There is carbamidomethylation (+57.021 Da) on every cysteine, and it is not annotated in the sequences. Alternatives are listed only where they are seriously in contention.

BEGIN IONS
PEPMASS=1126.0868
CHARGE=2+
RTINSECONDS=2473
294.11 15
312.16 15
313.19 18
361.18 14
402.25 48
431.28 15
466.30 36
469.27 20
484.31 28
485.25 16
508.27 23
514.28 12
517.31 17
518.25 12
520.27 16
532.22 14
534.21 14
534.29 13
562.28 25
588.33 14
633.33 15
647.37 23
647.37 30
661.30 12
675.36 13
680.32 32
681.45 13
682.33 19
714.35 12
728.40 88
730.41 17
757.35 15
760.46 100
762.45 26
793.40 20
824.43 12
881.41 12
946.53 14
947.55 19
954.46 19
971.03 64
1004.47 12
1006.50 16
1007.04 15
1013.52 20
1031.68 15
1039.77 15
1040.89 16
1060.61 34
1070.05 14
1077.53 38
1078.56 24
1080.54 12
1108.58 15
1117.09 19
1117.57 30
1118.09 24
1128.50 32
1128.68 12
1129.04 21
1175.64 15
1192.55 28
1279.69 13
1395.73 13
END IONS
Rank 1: IKLEYIWLDGYEPTQNLR, very likely, 90%
Mods: none
Formula: C105H159N25O30
Precursor error: -4.2 ppm
Bond coverage: 8 of 17
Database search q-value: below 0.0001
Residues whose order the peaks leave open: I1-E4, G10-E12, P13-Q15, N16-R18
Labelled peaks: y_3+ (402.25) | b_4-H2O+ (466.30) | b_4+ (484.31) | KLEY internal (534.29) | b_5+ (647.37) | y_6+ (728.40) | b_6+ (760.46) | b_7+ (946.53) | y_9+ (1077.53) | p-H2O++ (1117.09) | p-NH3++ (1117.57) | y_10+ (1192.55)

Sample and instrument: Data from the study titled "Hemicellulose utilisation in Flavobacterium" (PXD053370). The sample originates from Flavobacterium sp. F52. The sample: strain: DSM2064 (UW101); material: whole cells; medium: minimal A medium with xyloglucan. The digest was prepared with trypsin. The mass spectrometer was Orbitrap Fusion.